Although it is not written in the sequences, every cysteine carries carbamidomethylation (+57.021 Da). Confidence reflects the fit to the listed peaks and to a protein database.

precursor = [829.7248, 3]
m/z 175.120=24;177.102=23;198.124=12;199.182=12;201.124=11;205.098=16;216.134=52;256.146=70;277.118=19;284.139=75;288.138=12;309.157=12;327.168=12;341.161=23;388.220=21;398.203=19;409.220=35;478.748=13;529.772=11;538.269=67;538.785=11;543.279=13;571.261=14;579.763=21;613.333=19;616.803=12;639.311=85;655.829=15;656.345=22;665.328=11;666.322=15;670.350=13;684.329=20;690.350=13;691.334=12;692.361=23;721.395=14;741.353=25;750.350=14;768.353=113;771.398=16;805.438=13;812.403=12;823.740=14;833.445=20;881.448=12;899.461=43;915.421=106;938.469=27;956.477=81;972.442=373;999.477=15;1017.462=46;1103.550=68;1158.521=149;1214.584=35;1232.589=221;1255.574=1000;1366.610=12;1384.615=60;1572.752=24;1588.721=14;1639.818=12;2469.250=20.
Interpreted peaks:
y1: 175.120
int(GF-CO): 177.102
b2-H2O: 198.124
int(GF): 205.098
b2: 216.134
int(PW-CO): 256.146
int(FE): 277.118
int(PW): 284.139
b8-NH3^2: 327.168
int(PWG): 341.161
int(PASAA): 398.203
y3: 409.220
b11^2: 478.748
y4: 538.269
b12-H2O^2: 543.279
y9-NH3^2: 571.261
y9^2: 579.763
b7: 613.333
b13^2: 616.803
y5: 639.311
b14^2: 665.328
b8: 670.350
y6-H2O: 750.350
y6: 768.353
b9: 771.398
b10-H2O: 881.448
b10: 899.461
y7: 915.421
b11-H2O: 938.469
b11: 956.477
y8: 972.442
b12: 1103.550
y9: 1158.521
b13-H2O: 1214.584
b13: 1232.589
y10: 1255.574
y11-H2O: 1366.610
y11: 1384.615
b16: 1572.752
y13: 1588.721
First choice: SKPASAAGTQGFEPWGFETESFR
ID confidence: 99%
Modifications: none
Formula: C112H159N29O36
Bonds covered: 16 of 22

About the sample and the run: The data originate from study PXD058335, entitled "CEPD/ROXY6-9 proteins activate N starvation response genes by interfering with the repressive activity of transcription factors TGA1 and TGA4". Sample origin: Arabidopsis thaliana. Experimental condition: strain: Col-0; material: root; treatment: biotin 150 µM, 1 h; extract: streptavidin pull-down of biotinylated proteins. The protease here was trypsin. Instrument: Q Exactive HF. These are deconvoluted peaks, so an ion of higher charge, the precursor included, can appear at its 1+ m/z.